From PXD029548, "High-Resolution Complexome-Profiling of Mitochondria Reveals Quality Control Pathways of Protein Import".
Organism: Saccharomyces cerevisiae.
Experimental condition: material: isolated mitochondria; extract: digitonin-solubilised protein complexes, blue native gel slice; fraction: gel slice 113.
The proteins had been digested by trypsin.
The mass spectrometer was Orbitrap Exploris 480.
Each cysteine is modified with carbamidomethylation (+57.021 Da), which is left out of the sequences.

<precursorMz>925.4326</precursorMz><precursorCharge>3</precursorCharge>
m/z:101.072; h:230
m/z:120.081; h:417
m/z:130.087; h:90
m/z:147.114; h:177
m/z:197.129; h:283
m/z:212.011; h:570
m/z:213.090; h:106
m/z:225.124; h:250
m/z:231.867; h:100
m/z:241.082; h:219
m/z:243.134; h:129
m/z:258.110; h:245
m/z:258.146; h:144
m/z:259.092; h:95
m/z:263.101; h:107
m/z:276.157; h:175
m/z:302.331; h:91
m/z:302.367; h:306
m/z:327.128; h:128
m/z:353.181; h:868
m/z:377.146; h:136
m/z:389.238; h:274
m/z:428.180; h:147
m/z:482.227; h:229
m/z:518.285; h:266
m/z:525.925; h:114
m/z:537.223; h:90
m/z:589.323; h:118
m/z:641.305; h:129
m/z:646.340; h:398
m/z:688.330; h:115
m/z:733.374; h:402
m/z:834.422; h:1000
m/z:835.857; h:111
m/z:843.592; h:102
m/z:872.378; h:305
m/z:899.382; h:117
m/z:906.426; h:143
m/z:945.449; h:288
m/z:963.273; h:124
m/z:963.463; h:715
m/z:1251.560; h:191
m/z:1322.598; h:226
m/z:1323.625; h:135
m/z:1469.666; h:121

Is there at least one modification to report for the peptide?
The answer is yes: cyclisation to pyroglutamate on the N-terminus.

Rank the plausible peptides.
(pyro)-QLQEENFLHEAFDNLETSGAELEK
Reliability: 99%

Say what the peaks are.
- 147.114: y(1) +K
- 276.157: y(2) +E
- 389.238: y(3) +L
- 518.285: y(4) +E
- 589.323: y(5) +A
- 646.340: y(6) +G
- 733.374: y(7) +S
- 834.422: y(8) +T
- 963.463: y(9) +E
- 225.124: b(2) +(pyro)-QL
- 353.181: b(3) +Q
- 482.227: b(4) +E
- 872.378: b(7) +ENF
- 1251.560: b(10) +LHE
- 1322.598: b(11) +A
- 1469.666: b(12) +F
- 906.426: b(15) 2+ +DNL
- 130.087: y(1)-NH3
- 258.146: y(2)-H2O
- 945.449: y(9)-H2O
- 1323.625: y(23)-NH3 2+
- 197.129: a(2)
- 241.082: int. EE-H2O
- 243.134: int. LE
- 258.110: int. QE
- 259.092: int. EE
- 263.101: int. FD
- 377.146: int. FDN
- 101.072: immonium Q
- 120.081: immonium F

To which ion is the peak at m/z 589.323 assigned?
m/z 589.323 represents y(5), namely the last 5 residues (AELEK), charge 1+.

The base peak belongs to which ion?
Ion y(8) is the peak at m/z 834.422: the last 8 residues (TSGAELEK), charge 1+.

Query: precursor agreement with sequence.
m/z calculated: 925.4312. Resulting error: +1.5 ppm.